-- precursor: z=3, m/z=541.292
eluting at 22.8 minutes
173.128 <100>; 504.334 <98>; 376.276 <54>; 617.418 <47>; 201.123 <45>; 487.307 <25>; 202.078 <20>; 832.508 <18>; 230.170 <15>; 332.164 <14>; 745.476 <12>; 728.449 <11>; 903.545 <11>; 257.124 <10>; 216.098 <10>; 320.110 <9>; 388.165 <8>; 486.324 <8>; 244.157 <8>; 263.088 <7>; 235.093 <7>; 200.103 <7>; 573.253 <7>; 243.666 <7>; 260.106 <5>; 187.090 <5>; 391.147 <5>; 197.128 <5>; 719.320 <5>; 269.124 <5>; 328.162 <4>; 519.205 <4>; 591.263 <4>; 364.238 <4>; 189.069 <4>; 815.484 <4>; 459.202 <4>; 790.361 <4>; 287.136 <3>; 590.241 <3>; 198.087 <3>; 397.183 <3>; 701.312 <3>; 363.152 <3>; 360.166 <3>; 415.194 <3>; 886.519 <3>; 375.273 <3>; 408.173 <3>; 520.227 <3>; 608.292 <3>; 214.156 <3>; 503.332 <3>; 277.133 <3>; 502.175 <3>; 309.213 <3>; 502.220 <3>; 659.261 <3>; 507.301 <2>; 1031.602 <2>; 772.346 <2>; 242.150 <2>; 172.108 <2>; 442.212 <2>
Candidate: TVMMGAQASQIQK(+229.16)
ID confidence: 99%
Could also be: none close
Theoretical neutral mass: 1620.8530 Da; Share of listed intensity explained: 88%; Backbone bonds with an ion: 10 of 12; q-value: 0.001; Precursor neutral mass: 1620.854 Da; Order not shown by the fragments: T1-V2, M4-G5
Fragment matches:
172.108 → AQ-CO internal
173.128 → a2
189.069 → MG internal
198.087 → SQ-H2O internal
200.103 → AQ internal
201.123 → b2
214.156 → QI-CO internal
216.098 → SQ internal
230.170 → cleaved tag
235.093 → MM-CO internal
242.150 → QI internal
244.157 → y2-NH3++
257.124 → GAQ internal
260.106 → MGA internal
263.088 → MM internal
269.124 → QAS-H2O internal
287.136 → QAS internal
309.213 → y3++
320.110 → MMG internal
328.162 → GAQA internal
332.164 → b3
376.276 → y1
388.165 → MGAQ internal
391.147 → MMGA internal
415.194 → QASQ internal
486.324 → y2-H2O
487.307 → y2-NH3
502.220 → b5-H2O
504.334 → y2
507.301 → y7-H2O++
520.227 → b5
573.253 → b6-H2O
591.263 → b6
617.418 → y3
701.312 → b7-H2O
719.320 → b7
728.449 → y4-NH3
745.476 → y4
772.346 → b8-H2O
790.361 → b8
815.484 → y5-NH3
832.508 → y5
886.519 → y6-NH3
903.545 → y6
1031.602 → y7

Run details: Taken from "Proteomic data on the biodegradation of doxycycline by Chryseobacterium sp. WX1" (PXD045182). Material from Chryseobacterium sp. P567 was analysed. Sample conditions: strain: WX1; material: cells; time: 24 h; medium: doxycycline degradation medium. Digest: trypsin. Mass spectrometer Orbitrap Exploris 480, fragmentation HCD.